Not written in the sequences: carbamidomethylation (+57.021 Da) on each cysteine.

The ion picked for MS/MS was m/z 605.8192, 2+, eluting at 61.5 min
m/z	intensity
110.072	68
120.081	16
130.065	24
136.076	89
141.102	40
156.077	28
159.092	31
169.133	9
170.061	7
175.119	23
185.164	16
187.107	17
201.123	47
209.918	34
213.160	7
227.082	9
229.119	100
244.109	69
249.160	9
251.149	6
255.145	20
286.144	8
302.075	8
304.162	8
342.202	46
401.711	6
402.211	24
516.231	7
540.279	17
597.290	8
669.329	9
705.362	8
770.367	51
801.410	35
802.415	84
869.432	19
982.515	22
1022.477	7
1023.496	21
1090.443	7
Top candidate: VELVTEGEVVH
Estimated confidence: near certain, 99%
Alternative assignments: none close
Mods: none
Formula: C53H87N13O19
Error: -0.2 ppm
Bonds covered: 7 of 10
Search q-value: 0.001
Cleavage: one end was not made by the enzyme
Order not shown by the fragments: V1-E2, G7-V9
Fragment matches:
229.119,b2
110.072,immonium H
770.367,y7
201.123,a2
342.202,b3
156.077,y1
982.515,y9
255.145,y2
869.432,y8
540.279,y5
185.164,internal-LV-CO
669.329,y6
213.160,internal-LV

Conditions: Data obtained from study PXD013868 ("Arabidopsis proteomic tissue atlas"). Sample origin: Arabidopsis thaliana. Peptides were produced with trypsin as the protease. Acquisition: HCD on Q Exactive HF.